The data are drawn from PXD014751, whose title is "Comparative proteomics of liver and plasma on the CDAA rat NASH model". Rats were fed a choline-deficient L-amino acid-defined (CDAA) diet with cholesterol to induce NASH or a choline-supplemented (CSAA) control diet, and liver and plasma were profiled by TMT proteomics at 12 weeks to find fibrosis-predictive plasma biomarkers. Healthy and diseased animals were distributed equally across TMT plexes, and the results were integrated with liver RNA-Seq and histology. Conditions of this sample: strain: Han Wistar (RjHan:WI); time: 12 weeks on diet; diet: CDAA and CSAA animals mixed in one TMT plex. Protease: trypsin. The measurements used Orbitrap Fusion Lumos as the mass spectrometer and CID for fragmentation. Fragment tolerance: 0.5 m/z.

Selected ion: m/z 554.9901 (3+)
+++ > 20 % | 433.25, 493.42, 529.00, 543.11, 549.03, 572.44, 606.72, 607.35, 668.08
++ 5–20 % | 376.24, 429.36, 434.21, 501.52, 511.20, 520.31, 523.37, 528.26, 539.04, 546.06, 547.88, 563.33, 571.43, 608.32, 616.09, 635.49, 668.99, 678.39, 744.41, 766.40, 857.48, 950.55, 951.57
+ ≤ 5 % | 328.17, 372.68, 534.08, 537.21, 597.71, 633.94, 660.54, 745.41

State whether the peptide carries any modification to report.
Yes, this peptide carries a TMT 6/10/11-plex tag on the N-terminus, carbamidomethylation on C1 and a TMT 6/10/11-plex tag on K11.

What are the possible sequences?
[TMT6plex]-C[Carbamidomethyl]LLQIQASSGK[TMT6plex], 0.99

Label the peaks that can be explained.
376.24 y1, 429.36 b5^2, 433.25 y2, 434.21 y2 iso1, 493.42 b6^2, 520.31 y3, 529.00 b7^2, 549.03 parent-H2O^3, 563.33 b8-H2O^2, 572.44 b8^2, 606.72 b9-H2O^2, 607.35 y4, 608.32 y4 iso1, 616.09 b9^2, 635.49 b10-H2O^2, 678.39 y5, 744.41 b4, 745.41 b4 iso1, 857.48 b5

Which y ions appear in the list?
y1, y2, y3, y4 and y5.

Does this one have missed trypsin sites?
None were missed.

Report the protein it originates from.
Mitochondrial carnitine/acylcarnitine carrier protein (Slc25a20, P97521), residues 136 to 146.